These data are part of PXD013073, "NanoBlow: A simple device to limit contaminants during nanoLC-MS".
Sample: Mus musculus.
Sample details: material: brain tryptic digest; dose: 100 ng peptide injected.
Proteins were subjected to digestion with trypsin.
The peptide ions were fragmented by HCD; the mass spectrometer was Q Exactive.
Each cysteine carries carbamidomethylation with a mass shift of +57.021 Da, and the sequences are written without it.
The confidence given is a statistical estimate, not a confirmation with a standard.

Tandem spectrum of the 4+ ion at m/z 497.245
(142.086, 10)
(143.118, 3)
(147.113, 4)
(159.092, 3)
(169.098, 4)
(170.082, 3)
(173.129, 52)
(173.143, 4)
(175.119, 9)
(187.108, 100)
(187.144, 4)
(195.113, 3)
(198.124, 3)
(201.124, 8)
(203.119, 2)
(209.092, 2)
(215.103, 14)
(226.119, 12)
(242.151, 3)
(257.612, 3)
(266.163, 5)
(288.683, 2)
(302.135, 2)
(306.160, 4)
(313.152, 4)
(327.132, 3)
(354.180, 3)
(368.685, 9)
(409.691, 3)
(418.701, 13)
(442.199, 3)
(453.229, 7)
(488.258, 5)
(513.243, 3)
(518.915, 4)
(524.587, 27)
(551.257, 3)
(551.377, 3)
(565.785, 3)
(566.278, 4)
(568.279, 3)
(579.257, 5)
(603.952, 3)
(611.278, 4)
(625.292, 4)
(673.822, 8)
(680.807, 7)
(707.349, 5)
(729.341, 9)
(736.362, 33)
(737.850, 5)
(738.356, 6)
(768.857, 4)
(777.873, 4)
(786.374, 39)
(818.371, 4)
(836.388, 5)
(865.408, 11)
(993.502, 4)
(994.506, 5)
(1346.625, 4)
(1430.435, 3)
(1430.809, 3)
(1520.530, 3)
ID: DVSLPQSEHKEPWFMR [firm, 99%]
PTMs: none; Chemical formula: C89H132N24O26S; Explained intensity: 74%; Backbone bonds with an ion: 12 of 15; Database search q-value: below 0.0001; Observed mass: 1984.951 Da
Ion assignments: 159.092 immonium W; 173.129 int SL-CO; 175.119 y1+; 187.108 a2+; 198.124 int PQ-CO; 201.124 int SL; 215.103 b2+; 226.119 int PQ; 266.163 int HK; 302.135 b3+; 306.160 y2+; 313.152 int PQS; 368.685 y5++; 453.229 y3+; 524.587 y12+++; 565.785 y8++; 579.257 int PQSEH; 673.822 y10++; 707.349 int PQSEHK; 729.341 y11-NH3++; 736.362 y5+; 737.850 y11++; 738.356 y11++ iso1; 786.374 y12++; 865.408 y6+; 993.502 y7+; 994.506 y7+ iso1; 1346.625 y10+